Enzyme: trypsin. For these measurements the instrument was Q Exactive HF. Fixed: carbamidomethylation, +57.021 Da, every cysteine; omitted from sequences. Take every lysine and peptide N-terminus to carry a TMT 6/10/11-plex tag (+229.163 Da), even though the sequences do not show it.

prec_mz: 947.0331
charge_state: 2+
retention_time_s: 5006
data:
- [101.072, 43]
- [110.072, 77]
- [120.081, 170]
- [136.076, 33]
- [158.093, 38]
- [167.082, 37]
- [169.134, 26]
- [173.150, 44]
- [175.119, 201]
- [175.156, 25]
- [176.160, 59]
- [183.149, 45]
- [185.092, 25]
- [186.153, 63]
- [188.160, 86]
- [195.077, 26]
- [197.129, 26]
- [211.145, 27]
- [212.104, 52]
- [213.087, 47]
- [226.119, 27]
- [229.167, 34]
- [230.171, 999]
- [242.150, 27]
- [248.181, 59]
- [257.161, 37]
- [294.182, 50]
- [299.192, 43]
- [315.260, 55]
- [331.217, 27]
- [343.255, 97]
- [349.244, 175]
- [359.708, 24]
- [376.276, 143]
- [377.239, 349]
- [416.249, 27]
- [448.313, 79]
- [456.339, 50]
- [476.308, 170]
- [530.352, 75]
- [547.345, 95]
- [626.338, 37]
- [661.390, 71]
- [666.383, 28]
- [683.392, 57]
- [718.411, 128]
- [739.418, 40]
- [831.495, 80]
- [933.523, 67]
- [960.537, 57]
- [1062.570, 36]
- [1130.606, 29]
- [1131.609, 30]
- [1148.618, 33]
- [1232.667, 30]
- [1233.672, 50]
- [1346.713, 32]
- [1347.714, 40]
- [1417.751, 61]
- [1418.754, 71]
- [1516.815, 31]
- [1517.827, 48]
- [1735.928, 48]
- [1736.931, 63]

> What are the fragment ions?
175.12 -> y1; 933.52 -> y8; 1062.57 -> y9; 1232.67 -> y11; 1346.71 -> y12; 1417.75 -> y13; 1516.82 -> y14; 377.24 -> b1; 476.31 -> b2; 547.35 -> b3; 661.39 -> b4; 718.41 -> b5; 831.50 -> b6; 960.54 -> b7; 1148.62 -> b9; 158.09 -> y1-NH3; 257.16 -> y2-NH3; 1130.61 -> b9-H2O; 349.24 -> a1; 448.31 -> a2; 242.15 -> int. IQ; 101.07 -> Imm-Q; 120.08 -> Imm-F; 230.17 -> cleaved tag; 1131.61 -> b9-H2O iso1; 1347.71 -> y12 iso1; 1418.75 -> y13 iso1; 1517.83 -> y14 iso1

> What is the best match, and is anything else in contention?
FVANGIETSIQMVVR
ID confidence: 0.99

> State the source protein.
Obscurin (Obscn, A2AAJ9), residues 682 to 696.

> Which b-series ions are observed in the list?
b1, b2, b3, b4, b5, b6, b7 and b9.

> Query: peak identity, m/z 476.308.
m/z 476.308 is identified as b2, representing the first 2 residues (FV), charge 1+.

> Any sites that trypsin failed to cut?
There are none.